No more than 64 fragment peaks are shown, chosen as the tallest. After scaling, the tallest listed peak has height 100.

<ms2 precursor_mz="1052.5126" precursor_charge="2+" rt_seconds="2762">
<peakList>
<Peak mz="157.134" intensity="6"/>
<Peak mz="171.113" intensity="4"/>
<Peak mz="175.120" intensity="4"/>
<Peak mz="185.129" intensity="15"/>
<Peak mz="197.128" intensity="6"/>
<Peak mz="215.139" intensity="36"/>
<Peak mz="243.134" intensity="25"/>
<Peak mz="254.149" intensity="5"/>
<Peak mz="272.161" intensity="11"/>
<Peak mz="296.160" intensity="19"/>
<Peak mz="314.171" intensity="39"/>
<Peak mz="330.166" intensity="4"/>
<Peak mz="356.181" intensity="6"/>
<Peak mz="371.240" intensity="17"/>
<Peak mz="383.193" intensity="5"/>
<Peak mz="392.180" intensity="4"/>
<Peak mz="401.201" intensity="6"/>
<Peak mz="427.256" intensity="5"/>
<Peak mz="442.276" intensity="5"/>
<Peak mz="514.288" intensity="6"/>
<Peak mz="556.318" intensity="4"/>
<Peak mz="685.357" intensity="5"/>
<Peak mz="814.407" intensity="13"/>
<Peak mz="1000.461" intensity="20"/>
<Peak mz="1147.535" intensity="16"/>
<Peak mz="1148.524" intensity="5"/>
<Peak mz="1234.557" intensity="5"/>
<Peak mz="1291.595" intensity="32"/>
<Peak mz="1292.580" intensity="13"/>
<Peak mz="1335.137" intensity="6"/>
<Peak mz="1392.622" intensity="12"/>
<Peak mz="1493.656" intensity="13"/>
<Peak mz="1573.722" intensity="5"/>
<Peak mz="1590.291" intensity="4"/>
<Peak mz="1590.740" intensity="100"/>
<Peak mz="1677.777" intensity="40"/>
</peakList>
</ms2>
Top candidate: EIALSPTTGSFGEEENAPVR
Certainty: 99%
Modifications: none; Calculated mass: 2103.0120 Da; Precursor error: -0.7 ppm; Backbone bonds with an ion: 15 of 19; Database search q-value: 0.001; Protein: Phosphomethylpyrimidine synthase (thiC, P45740); Position in protein: 38-57; Measured neutral mass: 2103.011 Da
Marked peaks: {"175.120": "y1+", "371.240": "y3+", "442.276": "y4+", "556.318": "y5+", "685.357": "y6+", "814.407": "y7+", "1000.461": "y9+", "1147.535": "y10+", "1234.557": "y11+", "1291.595": "y12+", "1392.622": "y13+", "1590.740": "y15+", "1677.777": "y16+", "243.134": "b2+", "314.171": "b3+", "427.256": "b4+", "514.288": "b5+", "1573.722": "y15-NH3+", "296.160": "b3-H2O+", "215.139": "a2+", "157.134": "internal-IA-CO", "185.129": "internal-IA", "197.128": "internal-PV", "254.149": "internal-ALS-H2O", "272.161": "internal-ALS"}

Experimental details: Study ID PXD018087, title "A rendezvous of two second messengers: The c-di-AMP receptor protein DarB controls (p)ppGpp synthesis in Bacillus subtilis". Organism(s): Bacillus subtilis subsp. subtilis str. 168. Recorded for this sample: strain: 168; material: affinity pull-down eluate; extract: SDS-PAGE gel band, in-gel trypsin digest. Proteins were cut into peptides with trypsin. Fragmentation was carried out by HCD.